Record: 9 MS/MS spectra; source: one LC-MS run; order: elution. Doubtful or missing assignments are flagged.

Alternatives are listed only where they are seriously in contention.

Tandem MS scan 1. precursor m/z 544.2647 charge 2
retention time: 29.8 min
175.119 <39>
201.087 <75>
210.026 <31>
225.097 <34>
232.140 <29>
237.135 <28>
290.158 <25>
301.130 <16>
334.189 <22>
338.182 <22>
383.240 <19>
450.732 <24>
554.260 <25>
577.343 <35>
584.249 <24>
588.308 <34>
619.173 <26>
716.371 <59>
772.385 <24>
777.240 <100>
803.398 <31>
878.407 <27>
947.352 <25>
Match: EGPSGAAGLDGR isolated at M+1 (confidence 0.99)
Elemental formula: C43H71N15O18
Calculated mass: 1085.5102 Da
Identified fragments:
mz,ion
175.119,y1
232.140,y2
450.732,y10^2
588.308,y6
716.371,y8
803.398,y9

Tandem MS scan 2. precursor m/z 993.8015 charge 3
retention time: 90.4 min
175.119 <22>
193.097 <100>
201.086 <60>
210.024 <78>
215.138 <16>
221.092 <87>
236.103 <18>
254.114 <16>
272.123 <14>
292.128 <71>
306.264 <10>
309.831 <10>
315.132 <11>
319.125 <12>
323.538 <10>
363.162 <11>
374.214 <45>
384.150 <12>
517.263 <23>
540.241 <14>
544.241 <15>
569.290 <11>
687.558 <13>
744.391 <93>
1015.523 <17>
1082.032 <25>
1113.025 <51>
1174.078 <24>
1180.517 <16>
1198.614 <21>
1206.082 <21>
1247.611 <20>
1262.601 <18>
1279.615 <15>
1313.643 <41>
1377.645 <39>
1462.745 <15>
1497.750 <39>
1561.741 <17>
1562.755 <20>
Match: GYAEFSVDQASYVALDKQM(+15.99)DQLEAQR isolated at M+1 (confidence 0.90)
Elemental formula: C128H196N34O46S
Calculated mass: 2977.3764 Da
Protein match: Fibrinogen alpha chain (LOC106578169, A0A1S3N9Y0)
Identified fragments:
mz,ion
175.119,y1
193.097,a2
201.086,AE internal
221.092,b2
292.128,b3
315.132,DQA internal
374.214,y3
744.391,y6
1113.025,y19^2
1174.078,y21-CH4SO^2
1198.614,y10-CH4SO
1206.082,y21^2
1247.611,y22-CH4SO^2
1262.601,y10
1279.615,y22^2
1313.643,y11-CH4SO
1377.645,y11
1561.741,y13
1562.755,y13 M+1

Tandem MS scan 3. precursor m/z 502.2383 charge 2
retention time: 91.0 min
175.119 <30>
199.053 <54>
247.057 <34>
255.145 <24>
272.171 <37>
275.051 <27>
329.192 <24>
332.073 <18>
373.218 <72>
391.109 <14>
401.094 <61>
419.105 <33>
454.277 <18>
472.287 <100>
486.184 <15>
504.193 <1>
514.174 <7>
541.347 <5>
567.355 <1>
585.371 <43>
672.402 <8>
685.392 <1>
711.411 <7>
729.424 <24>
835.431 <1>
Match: C(+39.99)MGSLVTPR (confidence 0.75); or other (confidence 0.25)
Identified fragments:
mz,ion
175.119,y1
247.057,a2
255.145,y2-NH3
272.171,y2
275.051,b2
332.073,b3
373.218,y3
391.109,a4
401.094,b4-H2O
419.105,b4
454.277,y4-H2O
472.287,y4
514.174,b5-H2O
567.355,y5-H2O
585.371,y5
672.402,y6
711.411,y7-H2O
729.424,y7

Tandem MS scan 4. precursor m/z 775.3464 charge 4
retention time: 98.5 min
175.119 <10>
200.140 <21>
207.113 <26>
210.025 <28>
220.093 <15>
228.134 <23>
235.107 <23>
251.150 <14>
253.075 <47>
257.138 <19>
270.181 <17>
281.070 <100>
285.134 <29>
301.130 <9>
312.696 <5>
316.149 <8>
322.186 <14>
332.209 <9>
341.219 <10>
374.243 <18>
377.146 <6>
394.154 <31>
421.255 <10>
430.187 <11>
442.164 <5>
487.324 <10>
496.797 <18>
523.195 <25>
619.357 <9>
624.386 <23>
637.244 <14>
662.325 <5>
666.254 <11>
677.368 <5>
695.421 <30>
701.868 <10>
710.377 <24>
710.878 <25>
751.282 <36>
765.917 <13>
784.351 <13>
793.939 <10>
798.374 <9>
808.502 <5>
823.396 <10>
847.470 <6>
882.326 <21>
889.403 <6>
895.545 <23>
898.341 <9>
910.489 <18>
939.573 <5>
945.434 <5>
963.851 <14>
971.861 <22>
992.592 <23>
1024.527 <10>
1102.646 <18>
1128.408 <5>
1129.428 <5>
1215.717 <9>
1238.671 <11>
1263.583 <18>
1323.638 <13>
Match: C(+39.99)HLENDMYTMSHYYDYPSIAHLVQK (confidence 0.75); or other (confidence 0.25)
Identified fragments:
mz,ion
253.075,a2
281.070,b2
312.696,y5^2
322.186,IAH internal
341.219,LVQ internal
374.243,y3
394.154,b3
421.255,AHLV internal
442.164,b7^2
487.324,y4
496.797,y9^2
523.195,b4
619.357,PSIAHL internal
624.386,y5
637.244,b5
695.421,y6
808.502,y7
895.545,y8
963.851,b15-NH3^2
992.592,y9
1129.428,b9-H2O

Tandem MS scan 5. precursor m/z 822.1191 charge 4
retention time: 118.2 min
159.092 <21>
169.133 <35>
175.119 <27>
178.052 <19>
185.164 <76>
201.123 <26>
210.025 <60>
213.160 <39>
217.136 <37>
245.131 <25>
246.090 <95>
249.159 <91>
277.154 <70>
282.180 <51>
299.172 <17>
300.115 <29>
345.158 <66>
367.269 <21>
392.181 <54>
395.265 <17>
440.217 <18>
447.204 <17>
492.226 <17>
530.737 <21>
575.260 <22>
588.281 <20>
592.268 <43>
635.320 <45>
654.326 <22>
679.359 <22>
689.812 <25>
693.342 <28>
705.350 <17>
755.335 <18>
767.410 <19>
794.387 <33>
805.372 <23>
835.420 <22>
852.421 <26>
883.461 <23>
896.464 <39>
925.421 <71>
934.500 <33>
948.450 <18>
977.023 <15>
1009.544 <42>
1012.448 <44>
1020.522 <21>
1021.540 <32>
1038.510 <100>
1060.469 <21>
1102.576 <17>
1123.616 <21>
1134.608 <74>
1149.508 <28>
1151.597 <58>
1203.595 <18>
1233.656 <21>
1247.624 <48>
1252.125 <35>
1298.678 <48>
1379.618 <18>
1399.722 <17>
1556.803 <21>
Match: MKHEC(+57.02)GGFLVADQWVM(+15.99)SAAHC(+57.02)FLSGSEGR isolated at M+2 (confidence 0.45); or MKHEC(+57.02)GGFLVADQW(+15.99)VMSAAHC(+57.02)FLSGSEGR isolated at M+2 (confidence 0.40); or other (confidence 0.15)
Protein match: trypsin (LOC101448046, M4V2E4)
Identified fragments (first sequence):
mz,ion
159.092,imm. W
175.119,y1
530.737,b9^2
575.260,y10^2
592.268,y6
689.812,y13^2
705.350,y7
852.421,y8
1012.448,y9
1060.469,b9
1149.508,y10
1379.618,y25^2

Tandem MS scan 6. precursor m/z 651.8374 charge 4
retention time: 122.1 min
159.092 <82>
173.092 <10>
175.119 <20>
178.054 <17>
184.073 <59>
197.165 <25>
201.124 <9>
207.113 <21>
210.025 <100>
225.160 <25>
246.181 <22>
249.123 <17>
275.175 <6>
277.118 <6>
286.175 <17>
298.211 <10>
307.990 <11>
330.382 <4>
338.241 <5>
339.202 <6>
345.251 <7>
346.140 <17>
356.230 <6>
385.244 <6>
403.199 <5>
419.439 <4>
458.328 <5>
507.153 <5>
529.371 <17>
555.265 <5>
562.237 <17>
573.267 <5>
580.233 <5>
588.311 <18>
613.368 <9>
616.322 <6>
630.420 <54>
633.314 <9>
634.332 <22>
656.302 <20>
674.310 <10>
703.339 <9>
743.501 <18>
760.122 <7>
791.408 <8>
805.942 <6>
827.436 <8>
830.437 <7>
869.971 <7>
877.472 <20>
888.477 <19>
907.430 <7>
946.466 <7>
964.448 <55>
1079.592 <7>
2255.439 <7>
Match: EFSFSMWKDKEASTWLTALVVK isolated at M+1 (confidence 0.90)
Elemental formula: C122H183N27O34S
Calculated mass: 2602.3141 Da
Protein match: Complement C5 isoform X1 (c5, A0A1S3PRG9)
Identified fragments:
mz,ion
159.092,imm. W
246.181,y2
249.123,a2
277.118,b2
286.175,LTA internal
345.251,y3
346.140,b3-H2O
385.244,TALV internal
458.328,y4
529.371,y5
630.420,y6
743.501,y7

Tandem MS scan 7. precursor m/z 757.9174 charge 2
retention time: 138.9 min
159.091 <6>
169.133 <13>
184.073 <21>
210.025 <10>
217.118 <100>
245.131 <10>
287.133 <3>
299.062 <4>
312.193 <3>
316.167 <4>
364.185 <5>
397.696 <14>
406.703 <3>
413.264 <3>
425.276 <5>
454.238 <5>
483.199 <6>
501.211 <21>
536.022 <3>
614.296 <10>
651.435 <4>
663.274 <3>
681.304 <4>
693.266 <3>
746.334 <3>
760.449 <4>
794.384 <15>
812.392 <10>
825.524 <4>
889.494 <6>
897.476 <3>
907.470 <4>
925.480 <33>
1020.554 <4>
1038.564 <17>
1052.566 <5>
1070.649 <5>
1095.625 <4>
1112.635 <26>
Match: IPGMSQPTILLFPT (confidence 0.90)
Elemental formula: C71H115N15O19S
Calculated mass: 1513.8214 Da
Protein match: Fetuin B (fetub, A0A1S3KK24)
Identified fragments:
mz,ion
217.118,y2
312.193,PTI internal
364.185,y3
425.276,PTIL internal
501.211,PGMSQ internal
614.296,b6
794.384,b8-H2O
812.392,b8
907.470,b9-H2O
925.480,b9
1020.554,b10-H2O
1038.564,b10

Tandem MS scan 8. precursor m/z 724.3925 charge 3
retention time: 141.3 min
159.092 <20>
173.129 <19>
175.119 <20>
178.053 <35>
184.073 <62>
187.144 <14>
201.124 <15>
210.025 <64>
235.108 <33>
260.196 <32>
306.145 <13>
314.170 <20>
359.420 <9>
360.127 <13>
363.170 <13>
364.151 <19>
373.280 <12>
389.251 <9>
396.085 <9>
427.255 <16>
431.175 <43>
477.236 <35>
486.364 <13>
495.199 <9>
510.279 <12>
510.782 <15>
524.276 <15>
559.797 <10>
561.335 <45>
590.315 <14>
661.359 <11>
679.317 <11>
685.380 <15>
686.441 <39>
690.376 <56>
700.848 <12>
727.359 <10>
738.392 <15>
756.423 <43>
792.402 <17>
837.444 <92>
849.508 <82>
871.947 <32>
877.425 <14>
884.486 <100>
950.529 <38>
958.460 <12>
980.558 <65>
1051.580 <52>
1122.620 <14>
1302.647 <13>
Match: GSELKGIAQYAAMYAEILLK isolated at M+2 (confidence 0.99)
Elemental formula: C99H161N23O29S
Calculated mass: 2168.1551 Da
Protein match: Apolipoprotein B-100 (LOC106571178, A0A1S3M854)
Identified fragments:
mz,ion
187.144,y3^2
260.196,y2
306.145,YAA internal
314.170,AEI internal
364.151,YAE internal
373.280,y3
427.255,AEIL internal
477.236,YAEI internal
486.364,y4
524.276,b10^2
559.797,b11^2
685.380,b7
686.441,y6
756.423,b8
849.508,y7
884.486,b9
980.558,y8
1051.580,y9
1122.620,y10
1302.647,b13-H2O

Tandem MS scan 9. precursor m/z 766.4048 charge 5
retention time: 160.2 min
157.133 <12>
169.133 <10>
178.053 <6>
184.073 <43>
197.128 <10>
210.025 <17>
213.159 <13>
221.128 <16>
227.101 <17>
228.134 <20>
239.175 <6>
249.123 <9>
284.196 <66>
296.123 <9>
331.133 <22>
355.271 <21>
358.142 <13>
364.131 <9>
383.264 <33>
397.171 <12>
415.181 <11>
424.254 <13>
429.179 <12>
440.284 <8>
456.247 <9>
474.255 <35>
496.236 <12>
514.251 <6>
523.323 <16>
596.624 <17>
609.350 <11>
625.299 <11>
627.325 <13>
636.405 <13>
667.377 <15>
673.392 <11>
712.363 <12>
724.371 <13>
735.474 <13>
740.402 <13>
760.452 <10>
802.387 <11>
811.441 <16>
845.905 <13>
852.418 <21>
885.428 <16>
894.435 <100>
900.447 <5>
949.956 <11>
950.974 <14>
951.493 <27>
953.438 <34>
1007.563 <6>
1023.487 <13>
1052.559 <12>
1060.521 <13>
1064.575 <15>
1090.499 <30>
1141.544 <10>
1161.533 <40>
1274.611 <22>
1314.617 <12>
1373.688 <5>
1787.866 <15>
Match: LAVVPEMAPVVQVLVYSMLPSETVIAHSMNFPTEK isolated at M+1 (confidence 0.98)
Elemental formula: C174H280N40O50S3
Calculated mass: 3825.9759 Da
Protein match: Alpha-2-macroglobulin (LOC106580921, A0A1S3NRT6)
Identified fragments:
mz,ion
157.133,a2
169.133,VP-CO internal
197.128,VP internal
213.159,VL internal
227.101,PE internal
228.134,VQ internal
284.196,b3
355.271,a4
358.142,PEM internal
383.264,b4
415.181,PSET internal
424.254,PVVQ internal
429.179,PEMA internal
440.284,VQVL internal
456.247,y4-H2O
474.255,y4
514.251,PSETV internal
523.323,PVVQV internal
596.624,y16^3
625.299,PEMAPV internal
636.405,PVVQVL internal
740.402,b7
802.387,y14^2
811.441,b8
845.905,y15^2
885.428,y16-H2O^2
894.435,y16^2
950.974,y17^2
953.438,y8
1007.563,b10
1090.499,y9
1141.544,y20^2
1161.533,y10
1274.611,y11
1373.688,y12
1787.866,y16

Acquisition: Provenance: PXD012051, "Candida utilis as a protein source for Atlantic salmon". Species: Salmo salar. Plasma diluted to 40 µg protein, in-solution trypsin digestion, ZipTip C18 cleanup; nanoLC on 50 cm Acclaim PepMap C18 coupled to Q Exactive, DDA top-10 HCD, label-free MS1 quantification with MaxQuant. The sample: material: blood plasma. The digesting enzyme was trypsin. Acquisition instrument: Q Exactive.